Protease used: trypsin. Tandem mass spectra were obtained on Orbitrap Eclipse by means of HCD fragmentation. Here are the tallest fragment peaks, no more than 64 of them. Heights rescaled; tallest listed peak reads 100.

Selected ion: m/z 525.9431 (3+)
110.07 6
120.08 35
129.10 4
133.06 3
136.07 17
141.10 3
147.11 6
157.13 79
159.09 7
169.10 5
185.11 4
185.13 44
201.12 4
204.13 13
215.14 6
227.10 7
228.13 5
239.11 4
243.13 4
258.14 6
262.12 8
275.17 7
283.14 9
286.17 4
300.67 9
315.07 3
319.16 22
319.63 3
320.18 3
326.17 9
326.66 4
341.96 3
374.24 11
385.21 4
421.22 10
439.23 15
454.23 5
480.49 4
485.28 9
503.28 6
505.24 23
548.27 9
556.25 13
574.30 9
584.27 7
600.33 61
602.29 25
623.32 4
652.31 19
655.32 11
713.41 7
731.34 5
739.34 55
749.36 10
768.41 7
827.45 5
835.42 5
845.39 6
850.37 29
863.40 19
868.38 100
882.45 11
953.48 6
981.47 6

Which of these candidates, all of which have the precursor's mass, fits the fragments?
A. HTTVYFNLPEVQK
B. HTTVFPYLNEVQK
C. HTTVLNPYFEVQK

It's A: HTTVYFNLPEVQK. Matched b and y ions per candidate: 13 for A, 6 for B and 6 for C.

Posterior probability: 99%
Labelled peaks: 110.07 immonium H; 120.08 immonium F; 129.10 y1-H2O; 136.07 immonium Y; 147.11 y1; 239.11 b2; 243.13 y4-H2O++; 258.14 y2-NH3; 275.17 y2; 300.67 y5++; 326.17 internal-PEV; 374.24 y3; 421.22 b4-H2O; 439.23 b4; 454.23 internal-NLPE; 485.28 y4-H2O; 503.28 y4; 574.30 a5; 584.27 b5-H2O; 600.33 y5; 602.29 b5; 713.41 y6; 731.34 b6-H2O; 749.36 b6; 827.45 y7; 845.39 b7-H2O; 863.40 b7